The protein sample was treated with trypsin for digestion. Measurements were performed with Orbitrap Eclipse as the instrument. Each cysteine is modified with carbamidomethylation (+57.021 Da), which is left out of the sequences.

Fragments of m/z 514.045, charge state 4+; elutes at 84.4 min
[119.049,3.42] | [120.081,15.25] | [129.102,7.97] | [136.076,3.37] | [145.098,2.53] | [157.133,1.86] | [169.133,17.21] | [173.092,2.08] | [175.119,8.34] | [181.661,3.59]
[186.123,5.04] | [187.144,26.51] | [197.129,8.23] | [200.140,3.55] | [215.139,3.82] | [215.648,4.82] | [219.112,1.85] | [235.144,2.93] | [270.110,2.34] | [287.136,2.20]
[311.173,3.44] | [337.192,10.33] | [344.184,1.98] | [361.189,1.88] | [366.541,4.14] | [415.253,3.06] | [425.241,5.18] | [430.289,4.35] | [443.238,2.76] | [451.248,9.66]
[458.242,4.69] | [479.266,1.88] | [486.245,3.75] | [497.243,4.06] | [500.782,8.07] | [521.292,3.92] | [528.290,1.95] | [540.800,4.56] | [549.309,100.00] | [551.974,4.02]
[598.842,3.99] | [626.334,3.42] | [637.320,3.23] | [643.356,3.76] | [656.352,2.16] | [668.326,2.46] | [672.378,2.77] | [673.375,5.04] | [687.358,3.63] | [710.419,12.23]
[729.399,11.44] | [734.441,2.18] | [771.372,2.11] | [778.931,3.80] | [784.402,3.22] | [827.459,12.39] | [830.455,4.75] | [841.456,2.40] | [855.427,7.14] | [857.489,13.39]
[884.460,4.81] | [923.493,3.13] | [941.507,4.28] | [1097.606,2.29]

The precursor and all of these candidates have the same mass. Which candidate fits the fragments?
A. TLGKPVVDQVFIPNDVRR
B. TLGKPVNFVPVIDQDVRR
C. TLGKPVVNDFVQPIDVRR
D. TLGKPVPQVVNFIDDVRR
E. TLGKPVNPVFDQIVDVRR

B, i.e. TLGKPVNFVPVIDQDVRR. For the b and y ions, the match counts are 8 for A, 19 for B, 8 for C, 8 for D and 11 for E.

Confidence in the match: very high
Assigned peaks: 120.08 imm(F) | 175.12 y1 | 186.12 int. GK | 187.14 a2 | 197.13 b2-H2O | 215.14 b2 | 215.65 y3++ | 311.17 int. PVN | 337.19 y5++ | 361.19 int. VNF | 366.54 y9+++ | 425.24 int. PVID | 430.29 y3 | 451.25 y7++ | 458.24 int. PVNF | 500.78 y8++ | 528.29 y4-NH3 | 540.80 y9-NH3++ | 549.31 y9++ | 551.97 y14+++ | 598.84 y10++ | 656.35 y5-NH3 | 668.33 int. PVIDQD | 672.38 y11++ | 673.38 y5 | 710.42 b7 | 729.40 y12++ | 771.37 y6-NH3 | 778.93 y13++ | 827.46 y14++ | 857.49 b8 | 884.46 y7-NH3 | 1097.61 y9